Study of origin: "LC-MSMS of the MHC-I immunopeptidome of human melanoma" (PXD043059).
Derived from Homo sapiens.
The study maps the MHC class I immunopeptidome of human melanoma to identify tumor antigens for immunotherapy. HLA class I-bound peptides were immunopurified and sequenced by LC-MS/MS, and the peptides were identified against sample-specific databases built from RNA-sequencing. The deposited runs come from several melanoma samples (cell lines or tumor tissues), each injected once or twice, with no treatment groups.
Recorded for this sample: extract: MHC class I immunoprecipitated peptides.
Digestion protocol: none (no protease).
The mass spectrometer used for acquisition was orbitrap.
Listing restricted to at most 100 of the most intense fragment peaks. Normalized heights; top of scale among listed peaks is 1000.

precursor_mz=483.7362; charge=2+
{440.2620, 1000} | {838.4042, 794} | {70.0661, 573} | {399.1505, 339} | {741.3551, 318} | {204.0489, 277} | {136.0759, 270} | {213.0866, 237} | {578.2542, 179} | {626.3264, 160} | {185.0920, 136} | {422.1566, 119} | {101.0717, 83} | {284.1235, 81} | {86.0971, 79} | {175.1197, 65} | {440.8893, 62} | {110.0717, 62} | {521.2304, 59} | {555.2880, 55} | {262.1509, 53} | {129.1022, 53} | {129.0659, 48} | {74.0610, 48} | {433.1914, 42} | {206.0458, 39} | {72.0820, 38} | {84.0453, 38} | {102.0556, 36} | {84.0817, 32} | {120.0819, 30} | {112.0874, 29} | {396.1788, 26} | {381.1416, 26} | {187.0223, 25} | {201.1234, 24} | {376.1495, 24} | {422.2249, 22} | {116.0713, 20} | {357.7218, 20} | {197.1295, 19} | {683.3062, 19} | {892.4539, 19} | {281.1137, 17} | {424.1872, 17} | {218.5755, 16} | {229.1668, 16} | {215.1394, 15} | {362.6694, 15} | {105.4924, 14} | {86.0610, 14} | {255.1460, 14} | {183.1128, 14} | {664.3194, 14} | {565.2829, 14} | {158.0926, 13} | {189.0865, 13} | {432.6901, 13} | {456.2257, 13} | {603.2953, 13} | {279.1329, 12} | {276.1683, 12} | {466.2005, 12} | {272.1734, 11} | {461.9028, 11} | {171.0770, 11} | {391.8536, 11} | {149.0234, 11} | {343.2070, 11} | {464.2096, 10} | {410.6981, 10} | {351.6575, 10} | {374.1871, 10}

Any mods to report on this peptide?
No, there is none to report.

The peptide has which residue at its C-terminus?
It is arginine (R).

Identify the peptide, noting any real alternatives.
{"GAPDADPAPR": 0.99}

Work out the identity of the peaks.
175.1197 -> y1, 272.1734 -> y2, 343.2070 -> y3, 440.2620 -> y4, 555.2880 -> y5, 626.3264 -> y6, 741.3551 -> y7, 838.4042 -> y8, 129.0659 -> b2, 158.0926 -> y1-NH3, 255.1460 -> y2-NH3, 362.6694 -> y7-NH3++, 410.6981 -> y8-H2O++, 101.0717 -> a2, 185.0920 -> internal PD-CO, 213.0866 -> internal PD, 284.1235 -> internal APD, 399.1505 -> internal PDAD, 70.0661 -> Imm-P, 112.0874 -> Imm-R-NH3